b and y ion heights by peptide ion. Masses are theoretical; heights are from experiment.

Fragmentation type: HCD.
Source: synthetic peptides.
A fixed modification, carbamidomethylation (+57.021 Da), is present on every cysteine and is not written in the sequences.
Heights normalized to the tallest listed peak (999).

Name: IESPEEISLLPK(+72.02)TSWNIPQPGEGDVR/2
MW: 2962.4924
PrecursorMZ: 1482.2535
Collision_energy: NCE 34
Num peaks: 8
175.119 252 y1
243.134 239 b2
274.187 428 y2
556.261 190 b5
685.304 195 b6
729.353 473 y7
954.464 999 y9
1852.919 277 y16

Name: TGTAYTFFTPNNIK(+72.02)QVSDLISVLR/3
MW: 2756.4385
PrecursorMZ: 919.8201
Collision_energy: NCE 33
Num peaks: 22
159.076 39 b2
175.119 560 y1
260.124 70 b3
288.203 156 y2
331.161 87 b4
387.271 73 y3
474.303 458 y4
494.225 76 b5
587.388 219 y5
595.272 42 b6
700.472 340 y6
815.499 236 y7
889.409 42 b8
902.531 999 y8
990.457 143 b9
1001.599 566 y9
1129.658 730 y10
1315.595 57 b12
1329.774 655 y11
1428.679 56 b13
1442.858 71 y12
1556.901 47 y13

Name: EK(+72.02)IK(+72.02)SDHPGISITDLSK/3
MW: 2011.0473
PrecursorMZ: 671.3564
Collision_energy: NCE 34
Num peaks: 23
147.113 336 y1
234.145 346 y2
330.166 348 b2
347.229 231 y3
443.250 63 b3
462.256 71 y4
515.793 202 y10^2+
563.304 173 y5
584.322 120 y11^2+
625.325 145 b10^2+
641.836 35 y12^2+
668.841 87 b11^2+
676.388 48 y6
685.352 323 y13^2+
763.420 228 y7
785.410 726 y14^2+
841.952 479 y15^2+
876.504 38 y8
933.525 184 y9
1030.578 999 y10
1336.674 168 b11
1369.696 73 y13
1449.758 48 b12

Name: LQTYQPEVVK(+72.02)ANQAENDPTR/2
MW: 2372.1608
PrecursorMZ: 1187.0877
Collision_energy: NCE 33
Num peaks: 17
175.119 187 y1
242.150 590 b2
343.198 402 b3
373.219 989 y3
488.246 161 y4
506.261 67 b4
602.289 133 y5
634.320 51 b5
731.332 64 y6
802.369 120 y7
870.432 74 y15^2+
1044.470 275 y9
1115.508 400 y10
1315.624 448 y11
1414.692 421 y12
1513.760 108 y13
1739.856 999 y15